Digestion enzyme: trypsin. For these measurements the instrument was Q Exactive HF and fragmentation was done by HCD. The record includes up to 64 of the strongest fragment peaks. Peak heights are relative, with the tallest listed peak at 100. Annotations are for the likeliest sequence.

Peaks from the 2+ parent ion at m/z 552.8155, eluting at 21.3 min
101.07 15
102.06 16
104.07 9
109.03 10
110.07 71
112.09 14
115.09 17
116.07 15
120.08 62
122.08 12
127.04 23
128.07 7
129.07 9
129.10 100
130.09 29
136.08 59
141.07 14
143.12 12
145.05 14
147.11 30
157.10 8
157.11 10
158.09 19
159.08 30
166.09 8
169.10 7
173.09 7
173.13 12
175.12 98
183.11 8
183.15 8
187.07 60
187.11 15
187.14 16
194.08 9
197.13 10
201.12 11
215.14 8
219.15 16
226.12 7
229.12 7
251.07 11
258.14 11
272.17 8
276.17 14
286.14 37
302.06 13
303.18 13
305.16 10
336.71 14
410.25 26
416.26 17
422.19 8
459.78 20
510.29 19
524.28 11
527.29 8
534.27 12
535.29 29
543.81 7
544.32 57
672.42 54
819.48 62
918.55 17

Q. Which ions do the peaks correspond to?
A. immonium Q 101.07, immonium E 102.06, immonium R-NH3 112.09, immonium F 120.08, y1-H2O 157.11, y1-NH3 158.09, a2 159.08, y1 175.12, b2 187.07, internal EV-CO 201.12, internal EV 229.12, a3 258.14, internal FK 276.17, b3 286.14, y2 303.18, y5++ 336.71, y6++ 410.25, y3 416.26, y7++ 459.78, y4-NH3 527.29, precursor-H2O++ 543.81, y4 544.32, y5 672.42, y6 819.48, y7 918.55

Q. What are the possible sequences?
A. {"GEVFKQLQR": "99%"}

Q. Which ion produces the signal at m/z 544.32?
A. The ion y4 gives the peak at m/z 544.32; it corresponds to the last 4 residues (QLQR), charge 1+.